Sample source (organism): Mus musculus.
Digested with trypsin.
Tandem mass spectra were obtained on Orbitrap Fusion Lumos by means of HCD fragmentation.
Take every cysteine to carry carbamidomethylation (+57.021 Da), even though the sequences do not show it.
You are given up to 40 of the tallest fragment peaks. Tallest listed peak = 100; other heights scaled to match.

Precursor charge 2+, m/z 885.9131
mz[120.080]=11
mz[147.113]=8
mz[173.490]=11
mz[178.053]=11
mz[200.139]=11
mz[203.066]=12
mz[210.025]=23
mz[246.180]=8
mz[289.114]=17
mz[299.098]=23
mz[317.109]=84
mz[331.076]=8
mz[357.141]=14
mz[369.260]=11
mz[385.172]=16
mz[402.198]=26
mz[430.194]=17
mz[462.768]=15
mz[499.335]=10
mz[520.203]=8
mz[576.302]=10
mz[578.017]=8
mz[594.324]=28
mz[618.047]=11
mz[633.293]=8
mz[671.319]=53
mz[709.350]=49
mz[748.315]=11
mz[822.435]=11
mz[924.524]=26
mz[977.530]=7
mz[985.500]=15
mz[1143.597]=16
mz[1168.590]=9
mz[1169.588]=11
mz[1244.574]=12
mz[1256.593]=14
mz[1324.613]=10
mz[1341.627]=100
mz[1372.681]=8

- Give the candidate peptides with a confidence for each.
    DSNIPGSDYIN[Deamidated]ANYVK (confident)

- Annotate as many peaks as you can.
  1341.63 y12
317.11 b3
671.32 y12++
709.35 y6
594.32 y5
402.20 a4
299.10 b3-H2O
430.19 b4
289.11 a3
985.50 y8
357.14 int PGSD
203.07 b2
1244.57 y11
822.44 y7
1324.61 y12-NH3
520.20 int PGSDY
147.11 y1
246.18 y2

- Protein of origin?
  Tyrosine-protein phosphatase non-receptor type 6 (Ptpn6, P29351), residues 293 to 308.